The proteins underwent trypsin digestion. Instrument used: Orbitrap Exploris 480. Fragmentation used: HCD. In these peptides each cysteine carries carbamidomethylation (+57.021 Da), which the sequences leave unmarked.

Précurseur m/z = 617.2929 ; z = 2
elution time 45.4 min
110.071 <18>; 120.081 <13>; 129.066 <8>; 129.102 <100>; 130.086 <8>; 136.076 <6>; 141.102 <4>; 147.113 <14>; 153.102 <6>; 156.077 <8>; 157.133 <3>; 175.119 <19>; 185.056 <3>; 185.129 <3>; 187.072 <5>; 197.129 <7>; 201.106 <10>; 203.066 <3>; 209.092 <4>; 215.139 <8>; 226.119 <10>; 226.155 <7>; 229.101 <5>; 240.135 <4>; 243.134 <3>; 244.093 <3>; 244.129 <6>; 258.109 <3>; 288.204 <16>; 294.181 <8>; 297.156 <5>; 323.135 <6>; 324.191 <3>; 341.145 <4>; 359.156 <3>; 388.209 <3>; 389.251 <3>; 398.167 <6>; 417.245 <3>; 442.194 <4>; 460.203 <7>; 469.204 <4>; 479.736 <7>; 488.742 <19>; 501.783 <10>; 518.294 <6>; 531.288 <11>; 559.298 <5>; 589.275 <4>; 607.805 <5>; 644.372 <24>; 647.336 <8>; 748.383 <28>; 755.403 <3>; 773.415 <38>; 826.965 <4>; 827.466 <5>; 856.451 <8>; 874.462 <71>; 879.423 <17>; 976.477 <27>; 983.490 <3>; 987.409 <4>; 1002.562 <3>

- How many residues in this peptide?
  11 residues.

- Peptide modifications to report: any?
  No, nothing to report.

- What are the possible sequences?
  AGEPMTEETIR
ID confidence: very high, 99%

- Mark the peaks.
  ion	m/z
b(2)	129.066
y(1)	175.119
b(3)	258.109
y(2)	288.204
y(3)	389.251
y(8)-18(2+)	479.736
y(8)(2+)	488.742
y(4)	518.294
y(5)	647.336
y(6)	748.383
y(7)	879.423
y(8)	976.477
Apparently also in the isolation window: DDKTEINELR [z=2] - b(3) 359.156, y(3) 417.245, b(4) 460.203, y(4) 531.288, y(5) 644.372, y(6) 773.415, y(7) 874.462, y(8) 1002.562